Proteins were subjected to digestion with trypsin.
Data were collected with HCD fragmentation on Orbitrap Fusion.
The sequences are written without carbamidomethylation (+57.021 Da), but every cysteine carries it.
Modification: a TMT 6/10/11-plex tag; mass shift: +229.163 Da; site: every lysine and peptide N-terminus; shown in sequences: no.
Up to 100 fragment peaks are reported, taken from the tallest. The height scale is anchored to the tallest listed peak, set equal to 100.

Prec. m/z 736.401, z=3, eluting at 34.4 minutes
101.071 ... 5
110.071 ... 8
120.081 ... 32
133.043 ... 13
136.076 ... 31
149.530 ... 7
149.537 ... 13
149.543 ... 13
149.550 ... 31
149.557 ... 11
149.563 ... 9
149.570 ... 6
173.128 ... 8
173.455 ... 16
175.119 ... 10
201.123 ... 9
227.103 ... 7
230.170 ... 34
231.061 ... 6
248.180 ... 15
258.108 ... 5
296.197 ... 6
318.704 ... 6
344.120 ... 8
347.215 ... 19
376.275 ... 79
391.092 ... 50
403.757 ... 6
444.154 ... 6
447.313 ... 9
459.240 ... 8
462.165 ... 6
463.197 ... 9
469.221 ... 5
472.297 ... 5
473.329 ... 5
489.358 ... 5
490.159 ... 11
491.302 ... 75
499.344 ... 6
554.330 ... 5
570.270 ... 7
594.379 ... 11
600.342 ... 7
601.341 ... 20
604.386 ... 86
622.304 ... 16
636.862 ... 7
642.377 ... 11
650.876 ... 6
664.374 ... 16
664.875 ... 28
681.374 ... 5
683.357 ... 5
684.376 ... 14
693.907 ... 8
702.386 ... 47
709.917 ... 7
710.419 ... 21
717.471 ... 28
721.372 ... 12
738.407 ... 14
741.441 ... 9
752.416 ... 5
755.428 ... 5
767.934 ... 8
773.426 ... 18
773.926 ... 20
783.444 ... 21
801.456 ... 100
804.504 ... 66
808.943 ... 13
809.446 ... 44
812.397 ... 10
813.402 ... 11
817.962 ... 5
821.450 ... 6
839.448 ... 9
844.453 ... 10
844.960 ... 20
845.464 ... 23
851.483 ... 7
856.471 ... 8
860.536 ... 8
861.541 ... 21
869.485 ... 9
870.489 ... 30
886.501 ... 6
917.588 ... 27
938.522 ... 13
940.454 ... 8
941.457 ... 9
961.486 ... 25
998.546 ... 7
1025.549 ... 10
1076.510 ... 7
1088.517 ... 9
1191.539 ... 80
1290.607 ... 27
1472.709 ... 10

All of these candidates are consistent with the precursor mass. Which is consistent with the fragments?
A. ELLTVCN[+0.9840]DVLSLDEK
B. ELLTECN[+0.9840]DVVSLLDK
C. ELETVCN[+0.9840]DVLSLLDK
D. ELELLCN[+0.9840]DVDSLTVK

C, ELETVCN[+0.9840]DVLSLLDK. b and y ions matched in the spectrum: 2 for A, 6 for B, 14 for C and 3 for D.

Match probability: 99%
Peaks accounted for:
| m/z | ion |
|---|---|
| 133.043 | imm(C(cam)) |
| 173.128 | internal TV-CO |
| 201.123 | internal TV |
| 230.170 | intact tag |
| 231.061 | internal N[+0.9840]D |
| 376.275 | y1 |
| 391.092 | internal CN[+0.9840]D |
| 472.297 | b2 |
| 490.159 | internal VCN[+0.9840]D |
| 491.302 | y2 |
| 601.341 | b3 |
| 604.386 | y3 |
| 684.376 | b4-H2O |
| 702.386 | b4 |
| 717.471 | y4 |
| 783.444 | b5-H2O |
| 801.456 | b5 |
| 804.504 | y5 |
| 917.588 | y6 |
| 961.486 | b6 |
| 1076.510 | b7 |
| 1191.539 | b8 |
| 1290.607 | b9 |
| 1472.709 | b11-H2O |